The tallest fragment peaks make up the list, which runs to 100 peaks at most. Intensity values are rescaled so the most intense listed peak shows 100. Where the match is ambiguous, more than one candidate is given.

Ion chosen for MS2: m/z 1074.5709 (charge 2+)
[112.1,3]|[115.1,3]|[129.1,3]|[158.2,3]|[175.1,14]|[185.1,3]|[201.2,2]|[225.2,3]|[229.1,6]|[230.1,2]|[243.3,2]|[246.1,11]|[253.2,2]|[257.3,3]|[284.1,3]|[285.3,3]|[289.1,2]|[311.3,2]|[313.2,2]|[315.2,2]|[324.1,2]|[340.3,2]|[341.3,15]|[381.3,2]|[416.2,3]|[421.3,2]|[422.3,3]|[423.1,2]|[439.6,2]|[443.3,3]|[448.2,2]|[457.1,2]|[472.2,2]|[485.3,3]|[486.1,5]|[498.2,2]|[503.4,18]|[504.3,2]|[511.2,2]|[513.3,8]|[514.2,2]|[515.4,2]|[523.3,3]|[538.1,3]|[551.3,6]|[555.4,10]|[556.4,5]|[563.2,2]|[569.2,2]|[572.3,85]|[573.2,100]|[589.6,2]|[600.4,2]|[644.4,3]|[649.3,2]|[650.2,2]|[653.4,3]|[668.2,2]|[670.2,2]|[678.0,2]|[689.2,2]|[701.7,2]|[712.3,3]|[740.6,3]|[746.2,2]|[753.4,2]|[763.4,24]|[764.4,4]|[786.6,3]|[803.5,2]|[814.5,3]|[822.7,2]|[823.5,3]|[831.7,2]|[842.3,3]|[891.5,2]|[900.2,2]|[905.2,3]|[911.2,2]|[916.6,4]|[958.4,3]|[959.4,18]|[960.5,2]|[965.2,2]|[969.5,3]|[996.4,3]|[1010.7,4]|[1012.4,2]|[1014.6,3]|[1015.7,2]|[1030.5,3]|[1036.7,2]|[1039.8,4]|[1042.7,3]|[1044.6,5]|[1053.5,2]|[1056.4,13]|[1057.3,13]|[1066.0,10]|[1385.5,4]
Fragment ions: {"y1": 175.1, "y2": 246.1, "y4": 503.4, "y8": 916.6, "y9": 1053.5, "b2": 185.1, "b3": 341.3, "b5": 551.3, "b7": 763.4, "y4-H2O": 485.3, "y7-NH3": 842.3, "b3-NH3": 324.1, "b4-NH3": 421.3, "a3": 313.2, "a5": 523.3, "y4 isotope": 504.3, "b7 isotope": 764.4}
Sequences that fit:
* ALRPLPDK(+57.02)FHGLQDQEAR, probability 0.50
* ALRPLPDKFH(+57.02)GLQDQEAR, probability 0.15
The site of the modification is ambiguous.

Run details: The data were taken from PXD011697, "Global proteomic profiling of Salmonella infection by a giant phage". The sample was prepared from Salmonella phage SPN3US. The proteins were cleaved with trypsin. MS instrument: Orbitrap Fusion Lumos. Fragments were measured at unit resolution, so match them within 0.5 m/z.